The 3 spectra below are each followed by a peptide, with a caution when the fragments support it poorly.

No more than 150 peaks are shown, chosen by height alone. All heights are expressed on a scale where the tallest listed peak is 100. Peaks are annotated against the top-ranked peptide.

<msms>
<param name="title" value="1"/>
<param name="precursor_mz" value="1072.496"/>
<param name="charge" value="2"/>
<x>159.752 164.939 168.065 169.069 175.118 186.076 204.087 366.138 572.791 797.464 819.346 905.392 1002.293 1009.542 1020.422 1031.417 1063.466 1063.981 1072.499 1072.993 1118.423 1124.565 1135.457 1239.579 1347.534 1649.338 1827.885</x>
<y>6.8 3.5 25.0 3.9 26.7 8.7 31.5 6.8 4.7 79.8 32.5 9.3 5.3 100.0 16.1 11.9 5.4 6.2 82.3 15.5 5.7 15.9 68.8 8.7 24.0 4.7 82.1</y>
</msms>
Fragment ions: 1009.54 is y10 | 1072.50 is precursor++ | 1827.89 is y18 | 797.46 is y8 | 1135.46 is b11 | 175.12 is y1 | 1347.53 is b13 | 1020.42 is b10 | 1124.57 is y11 | 1072.99 is precursor++ iso1 | 905.39 is b9 | 1239.58 is y12 | 1063.98 is precursor-NH3++ | 1118.42 is b11-NH3
Potential peptides:
1. NSDPALGLDDDPDAPAAQLAR with a sodium ion in place of a proton (+21.982 Da) (unlocalised), probability 40%

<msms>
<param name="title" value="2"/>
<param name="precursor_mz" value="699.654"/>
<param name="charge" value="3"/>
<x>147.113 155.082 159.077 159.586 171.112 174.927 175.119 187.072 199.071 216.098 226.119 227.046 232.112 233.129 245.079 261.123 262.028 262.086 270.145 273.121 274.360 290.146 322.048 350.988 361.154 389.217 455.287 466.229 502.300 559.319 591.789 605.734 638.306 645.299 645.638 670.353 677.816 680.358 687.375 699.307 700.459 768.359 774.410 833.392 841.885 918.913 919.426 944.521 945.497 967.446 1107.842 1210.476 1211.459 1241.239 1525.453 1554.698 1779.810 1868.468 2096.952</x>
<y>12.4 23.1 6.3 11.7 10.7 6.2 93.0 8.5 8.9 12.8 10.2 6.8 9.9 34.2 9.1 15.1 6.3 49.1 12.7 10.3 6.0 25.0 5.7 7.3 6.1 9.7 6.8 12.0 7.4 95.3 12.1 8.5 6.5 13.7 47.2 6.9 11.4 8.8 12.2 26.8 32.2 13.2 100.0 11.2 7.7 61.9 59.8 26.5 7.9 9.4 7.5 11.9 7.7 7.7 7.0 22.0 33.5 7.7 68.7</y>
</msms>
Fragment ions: 774.41 is y7 | 559.32 is y5 | 175.12 is y1 | 2096.95 is precursor | 918.91 is y18++ | 233.13 is a2 | 1779.81 is y17 | 944.52 is y9 | 290.15 is y2 | 155.08 is int PG | 1554.70 is y15 | 261.12 is b2 | 645.30 is y19+++ | 216.10 is int SQ | 687.38 is y6 | 591.79 is y11++ | 677.82 is y13++ | 171.11 is int GL | 273.12 is y2-NH3 | 226.12 is int PQ | 389.22 is y3 | 967.45 is y19++ | 187.07 is int EG | 841.89 is y16++ | 502.30 is y4 | 670.35 is y6-NH3 | 159.08 is int EG-CO
Potential peptides:
1. YPGPQAEGDSEGLSQGLVDR plus a sodium ion in place of a proton (+21.982 Da), site not determined, probability 90%

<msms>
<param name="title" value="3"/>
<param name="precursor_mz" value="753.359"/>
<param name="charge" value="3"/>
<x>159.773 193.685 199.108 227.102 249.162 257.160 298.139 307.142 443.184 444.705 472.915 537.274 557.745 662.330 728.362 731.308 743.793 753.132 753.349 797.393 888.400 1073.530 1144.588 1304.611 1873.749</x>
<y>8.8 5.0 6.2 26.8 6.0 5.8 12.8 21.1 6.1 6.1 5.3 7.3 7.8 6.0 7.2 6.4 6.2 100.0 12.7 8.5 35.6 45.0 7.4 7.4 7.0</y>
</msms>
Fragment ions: 1073.53 is y9 | 888.40 is b7 | 227.10 is int PE | 298.14 is int PEA | 557.75 is b9++ | 1144.59 is y10 | 537.27 is y9++ | 728.36 is b6 | 731.31 is int PTDEC[Carbamidomethyl]K | 199.11 is int PT | 444.71 is b7++ | 257.16 is a2
Potential peptides:
1. [Carbamidomethyl]-NLREGTC[Carbamidomethyl]PEAPTDEC[Carbamidomethyl]KPVK, probability 30%
2. NLRE[Carbamidomethyl]GTC[Carbamidomethyl]PEAPTDEC[Carbamidomethyl]KPVK, probability 5%

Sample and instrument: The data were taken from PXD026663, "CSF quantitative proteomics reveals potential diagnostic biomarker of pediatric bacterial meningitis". Sample: Homo sapiens. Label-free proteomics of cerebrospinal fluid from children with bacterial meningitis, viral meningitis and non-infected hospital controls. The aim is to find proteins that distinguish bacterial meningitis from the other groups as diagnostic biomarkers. Proteins were digested with trypsin. The mass spectrometer used for acquisition was Q Exactive. These are deconvoluted peaks, so an ion of higher charge, the precursor included, can appear at its 1+ m/z.